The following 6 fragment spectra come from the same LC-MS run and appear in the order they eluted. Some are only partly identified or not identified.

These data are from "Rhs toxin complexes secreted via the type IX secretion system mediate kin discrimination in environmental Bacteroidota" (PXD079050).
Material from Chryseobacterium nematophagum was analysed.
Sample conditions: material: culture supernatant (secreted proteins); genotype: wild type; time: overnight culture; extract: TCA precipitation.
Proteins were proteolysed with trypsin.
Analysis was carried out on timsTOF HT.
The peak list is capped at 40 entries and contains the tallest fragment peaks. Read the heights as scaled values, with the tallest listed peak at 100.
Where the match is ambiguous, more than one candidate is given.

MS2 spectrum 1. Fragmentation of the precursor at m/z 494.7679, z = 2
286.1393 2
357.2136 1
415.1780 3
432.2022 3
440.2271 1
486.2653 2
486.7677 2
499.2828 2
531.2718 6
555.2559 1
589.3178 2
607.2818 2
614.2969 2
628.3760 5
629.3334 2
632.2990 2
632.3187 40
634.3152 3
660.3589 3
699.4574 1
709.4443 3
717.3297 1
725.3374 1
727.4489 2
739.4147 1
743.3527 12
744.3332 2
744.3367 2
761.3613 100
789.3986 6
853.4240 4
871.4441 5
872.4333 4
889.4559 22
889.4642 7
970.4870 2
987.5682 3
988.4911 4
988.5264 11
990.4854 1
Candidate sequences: no reliable match

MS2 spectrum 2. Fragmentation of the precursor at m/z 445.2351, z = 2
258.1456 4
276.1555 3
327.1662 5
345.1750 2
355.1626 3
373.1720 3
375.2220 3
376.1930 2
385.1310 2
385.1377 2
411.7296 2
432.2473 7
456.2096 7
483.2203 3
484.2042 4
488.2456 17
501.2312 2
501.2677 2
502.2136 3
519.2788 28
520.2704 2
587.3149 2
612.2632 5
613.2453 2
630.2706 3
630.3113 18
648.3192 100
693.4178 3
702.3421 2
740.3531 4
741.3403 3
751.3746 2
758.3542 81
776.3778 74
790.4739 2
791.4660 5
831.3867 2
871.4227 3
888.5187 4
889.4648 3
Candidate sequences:
- IQESGVQ(+0.98)K | very high
Precursor error: +0.4 ppm
Bonds covered: 6 of 7
Explained peaks: 276.16 y2 | 375.22 y3 | 432.25 y4 | 519.28 y5 | 648.32 y6 | 776.38 y7 | 258.15 y2-18 | 501.27 y5-18 | 630.31 y6-18 | 889.46 parent | 373.17 internal ESGV

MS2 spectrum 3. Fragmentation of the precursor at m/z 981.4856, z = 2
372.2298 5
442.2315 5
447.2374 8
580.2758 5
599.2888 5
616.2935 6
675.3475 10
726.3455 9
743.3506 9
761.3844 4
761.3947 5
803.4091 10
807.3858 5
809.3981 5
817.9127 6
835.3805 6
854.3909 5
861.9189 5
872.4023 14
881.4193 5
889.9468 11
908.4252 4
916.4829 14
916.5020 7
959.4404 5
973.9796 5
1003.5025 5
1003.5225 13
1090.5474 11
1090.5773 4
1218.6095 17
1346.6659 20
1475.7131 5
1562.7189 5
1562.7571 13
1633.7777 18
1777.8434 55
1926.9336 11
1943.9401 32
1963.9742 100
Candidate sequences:
- AQKASQLSFEKYC(+57.02)SVSK via the M+1 peak | moderate
- AQ(+0.98)KASQLSFEKYC(+57.02)SVSK | very low
The 1 Da shift has two readings: isotope or deamidation.
Explained peaks for the leading candidate: 580.28 y5 | 743.35 y6 | 1475.71 y12 | 1562.76 y13 | 1633.78 y14 | 1090.55 b10 | 854.39 y7-17

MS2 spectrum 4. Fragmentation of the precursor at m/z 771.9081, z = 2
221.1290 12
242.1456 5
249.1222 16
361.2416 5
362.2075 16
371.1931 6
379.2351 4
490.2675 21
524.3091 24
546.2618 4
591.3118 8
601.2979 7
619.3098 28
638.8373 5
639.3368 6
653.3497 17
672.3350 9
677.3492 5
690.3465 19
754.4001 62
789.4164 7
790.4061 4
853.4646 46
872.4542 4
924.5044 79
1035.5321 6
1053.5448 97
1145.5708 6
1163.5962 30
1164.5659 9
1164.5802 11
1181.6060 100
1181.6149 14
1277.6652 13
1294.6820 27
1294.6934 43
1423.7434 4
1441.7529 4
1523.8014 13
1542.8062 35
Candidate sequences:
- TFIQQ(+0.98)AVTEYITK | very high
Precursor error: +2.5 ppm
Bonds covered: 10 of 12
Explained peaks: 361.24 y3 | 524.31 y4 | 653.35 y5 | 754.40 y6 | 853.46 y7 | 924.50 y8 | 1053.54 y9 | 1181.61 y10 | 591.31 y10^2 | 1294.69 y11 | 1441.75 y12 | 249.12 b2 | 362.21 b3 | 490.27 b4 | 619.31 b5 | 690.35 b6 | 789.42 b7 | 1035.53 y9-18 | 1163.60 y10-18 | 1164.58 y10-17 | 638.84 y11-18^2 | 639.34 y11-17^2 | 1423.74 y12-18 | 601.30 b5-18 | 672.34 b6-18 | 872.45 b8-18 | 1164.57 b10-18 | 221.13 a2 | 1542.81 parent | 371.19 internal IQQ(+0.98)

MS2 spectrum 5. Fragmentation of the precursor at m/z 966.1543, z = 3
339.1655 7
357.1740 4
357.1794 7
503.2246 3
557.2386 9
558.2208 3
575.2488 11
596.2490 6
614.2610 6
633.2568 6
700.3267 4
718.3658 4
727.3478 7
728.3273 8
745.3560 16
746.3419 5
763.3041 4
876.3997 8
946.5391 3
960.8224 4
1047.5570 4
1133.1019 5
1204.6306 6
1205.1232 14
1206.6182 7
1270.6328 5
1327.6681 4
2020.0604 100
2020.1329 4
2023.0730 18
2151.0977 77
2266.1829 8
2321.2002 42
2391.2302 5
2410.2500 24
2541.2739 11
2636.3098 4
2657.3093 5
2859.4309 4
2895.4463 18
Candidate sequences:
- EINMSGIMPGN(+0.98)YIISVETQTQTVNKK | low
- EINMSGIMPGNYIISVETQTQ(+0.98)TVNKK | very low
- EINMSGIMPGNYIISVETQ(+0.98)TQTVNKK | very low
- EINMSGIMPGNYIISVETQTQTVN(+0.98)KK | very low
The site of the modification is ambiguous.
Explained peaks for the leading candidate: 946.54 y8 | 1133.10 y20^2 | 1205.12 y22^2 | 1270.63 y23^2 | 1327.67 y24^2 | 357.18 b3 | 575.25 b5 | 745.36 b7 | 876.40 b8 | 2391.23 y22-18 | 2636.31 y24-18 | 339.17 b3-18 | 557.24 b5-18 | 558.22 b5-17 | 614.26 b6-18 | 727.35 b7-18 | 728.33 b7-17

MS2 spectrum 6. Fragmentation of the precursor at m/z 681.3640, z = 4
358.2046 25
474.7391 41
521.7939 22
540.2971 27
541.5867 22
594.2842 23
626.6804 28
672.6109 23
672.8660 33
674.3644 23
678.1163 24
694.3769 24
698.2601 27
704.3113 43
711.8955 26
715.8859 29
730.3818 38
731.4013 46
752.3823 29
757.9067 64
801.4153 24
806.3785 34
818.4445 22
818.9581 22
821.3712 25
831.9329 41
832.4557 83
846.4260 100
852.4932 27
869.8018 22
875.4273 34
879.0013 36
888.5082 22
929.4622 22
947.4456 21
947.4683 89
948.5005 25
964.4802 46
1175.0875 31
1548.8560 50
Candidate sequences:
- IFLRDN(+0.98)DKSLIAQFLTN(+0.98)GTESIPK | moderate
Explained peaks: 674.36 y6 | 731.40 y7 | 846.43 y8 | 947.47 y9 | 1175.09 y21^2 | 875.43 b7 | 694.38 b12^2 | 831.93 b14^2 | 929.46 y9-18